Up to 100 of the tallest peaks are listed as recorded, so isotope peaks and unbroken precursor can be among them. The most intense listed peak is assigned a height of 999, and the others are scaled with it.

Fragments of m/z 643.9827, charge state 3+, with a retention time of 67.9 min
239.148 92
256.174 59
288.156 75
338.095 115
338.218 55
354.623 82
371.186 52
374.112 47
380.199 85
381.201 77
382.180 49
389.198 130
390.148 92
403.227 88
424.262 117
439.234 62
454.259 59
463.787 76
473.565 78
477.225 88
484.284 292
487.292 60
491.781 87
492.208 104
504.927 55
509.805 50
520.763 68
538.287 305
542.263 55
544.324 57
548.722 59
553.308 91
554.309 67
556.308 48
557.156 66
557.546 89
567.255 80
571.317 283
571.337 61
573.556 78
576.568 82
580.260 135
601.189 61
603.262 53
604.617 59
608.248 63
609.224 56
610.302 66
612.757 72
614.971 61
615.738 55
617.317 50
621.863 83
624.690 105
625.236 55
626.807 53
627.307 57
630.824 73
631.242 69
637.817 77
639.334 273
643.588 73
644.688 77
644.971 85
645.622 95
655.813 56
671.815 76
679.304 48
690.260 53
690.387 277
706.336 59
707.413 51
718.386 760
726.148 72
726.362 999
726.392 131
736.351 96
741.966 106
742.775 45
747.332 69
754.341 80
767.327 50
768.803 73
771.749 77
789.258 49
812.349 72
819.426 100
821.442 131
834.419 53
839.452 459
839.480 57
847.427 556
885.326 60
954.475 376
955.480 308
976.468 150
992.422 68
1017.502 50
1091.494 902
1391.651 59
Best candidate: VRVESFEEDLSTDIYK (prob. 0.99)
Modifications: none | Theoretical neutral mass: 1928.9367 Da | Precursor error: -5.4 ppm | Backbone bonds with an ion: 11 of 15 | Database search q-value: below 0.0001 | Protein match: Complement C3-like (LOC116042833, A0A8C9WYS2) | Protein positions: 1538-1553 | Order taken from the database: V1-R2, V3-E4, I14-K16
Matched peaks: {"239.148": "b2-17", "256.174": "b2", "338.218": "b3-17", "484.284": "b4", "538.287": "y4", "542.263": "y9^2", "553.308": "b5-18", "554.309": "b5-18 M+1", "571.317": "b5", "639.334": "y5", "671.815": "y11-17^2", "690.387": "a6", "718.386": "b6", "726.362": "y6", "754.341": "b13^2", "821.442": "y7-18", "839.452": "y7", "847.427": "b7", "954.475": "y8", "955.480": "y8 M+1", "976.468": "b8", "1091.494": "b9"}

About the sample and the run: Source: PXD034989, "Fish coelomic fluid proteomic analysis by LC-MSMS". Digestion enzyme: trypsin. Acquisition was done on timsTOF Pro.